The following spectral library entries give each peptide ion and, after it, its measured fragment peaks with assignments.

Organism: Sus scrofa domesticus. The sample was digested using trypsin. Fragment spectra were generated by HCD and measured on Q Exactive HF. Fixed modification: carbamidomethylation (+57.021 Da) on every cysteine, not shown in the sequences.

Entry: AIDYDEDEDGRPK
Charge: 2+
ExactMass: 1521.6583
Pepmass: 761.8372
mass_to_charge: [129.103, 147.112, 157.133, 173.811, 185.128, 203.538, 214.430, 246.181, 251.101, 268.164, 286.176, 300.155, 301.452, 342.380, 345.180, 363.189, 369.186, 403.165, 403.228, 457.290, 473.277, 476.269, 484.237, 581.786, 589.352, 646.332, 701.348, 718.370, 720.553, 744.344, 945.422, 1338.531]
rel_int: [23, 31, 71, 16, 21, 16, 30, 23, 21, 86, 45, 28, 48, 18, 19, 100, 20, 21, 23, 20, 19, 49, 27, 18, 33, 50, 23, 58, 27, 29, 25, 28]
ann: ["y1-H2O", "y1", "a2", null, "b2", null, null, null, null, null, null, "b3", null, null, null, null, null, null, null, "y4", null, null, null, null, null, null, "y6", null, null, null, "y8", "y11"]
How sure: firm, 99%

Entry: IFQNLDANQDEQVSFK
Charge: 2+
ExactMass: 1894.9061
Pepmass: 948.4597
mass_to_charge: [101.071, 120.081, 129.102, 130.087, 143.118, 147.113, 183.113, 198.089, 214.575, 226.083, 228.134, 233.165, 243.109, 261.160, 276.134, 294.182, 339.165, 341.220, 381.213, 389.218, 390.178, 454.196, 480.284, 486.232, 503.264, 571.319, 608.340, 616.349, 737.389, 836.412, 852.406, 970.968, 980.474, 1073.008, 1094.521, 1145.559, 1165.540, 1280.572, 1393.654, 1507.682]
rel_int: [59, 73, 25, 22, 16, 31, 15, 16, 18, 22, 17, 84, 46, 30, 57, 28, 20, 35, 100, 37, 34, 18, 50, 16, 45, 21, 23, 15, 26, 93, 37, 52, 15, 35, 45, 15, 45, 67, 20, 22]
ann: ["imm. Q", "imm. F", "y1-H2O", "y1-NH3", null, "y1", null, null, null, null, "int. NL", "a2", "int. QN", "b2", "int. FQ", "y2", null, null, "y3", "b3", "int. FQN", null, "y4", "b4-NH3", "b4", null, "y5", "b5", "y6", null, "y7", null, "y8", null, "y9", null, "y10", "y11", "y12", "y13"]
How sure: firm, 99%

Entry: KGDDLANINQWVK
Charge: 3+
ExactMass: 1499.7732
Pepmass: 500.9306
mass_to_charge: [110.071, 120.081, 129.102, 130.086, 136.062, 136.074, 147.112, 152.056, 152.070, 153.041, 159.091, 175.119, 185.092, 201.123, 214.199, 241.192, 243.109, 254.149, 269.186, 301.466, 307.033, 312.166, 329.194, 348.070, 368.197, 409.293, 415.194, 416.178, 452.332, 515.293, 516.297, 529.261, 600.299, 614.356, 615.363, 674.358, 697.312, 714.342, 715.409, 716.414]
rel_int: [7, 9, 11, 6, 67, 7, 10, 100, 5, 5, 9, 7, 9, 8, 6, 6, 7, 5, 8, 5, 12, 6, 5, 17, 6, 22, 5, 8, 19, 9, 10, 12, 8, 6, 10, 9, 8, 7, 8, 18]
ann: [null, null, "y1-H2O", "y1-NH3", null, null, "y1", null, null, null, "imm. W", null, null, null, null, null, null, null, null, null, null, null, null, null, null, null, null, "b4", null, null, null, "b5", "b6", null, null, "y5", "b7-NH3", "b7", null, null]
How sure: firm, 99%

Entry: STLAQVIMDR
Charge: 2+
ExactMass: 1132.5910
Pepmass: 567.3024
mass_to_charge: [104.053, 110.072, 116.071, 120.081, 129.102, 136.075, 143.082, 147.113, 171.076, 172.116, 175.119, 185.164, 189.087, 213.160, 215.140, 216.098, 217.137, 228.135, 232.140, 235.119, 243.133, 244.093, 245.131, 284.160, 301.453, 402.888, 402.945, 421.186, 444.219, 534.271, 633.335, 640.849, 744.361, 759.376, 761.398, 832.436, 833.450, 884.390, 898.544, 945.508]
rel_int: [19, 42, 23, 45, 39, 18, 17, 14, 26, 14, 81, 38, 34, 19, 19, 14, 47, 14, 48, 20, 15, 14, 14, 48, 33, 18, 21, 26, 24, 66, 68, 14, 16, 19, 63, 100, 18, 14, 17, 40]
ann: ["imm. M", null, null, null, null, null, null, null, "b2-H2O", null, "y1", "int. VI-CO", "b2", "int. VI", "int. TL", null, "int. IM-CO", "int. QV", null, null, null, null, "int. IM", "b3-H2O", null, null, null, "y3", null, "y4", "y5", null, null, null, "y6", "y7", null, null, null, null]
How sure: firm, 99%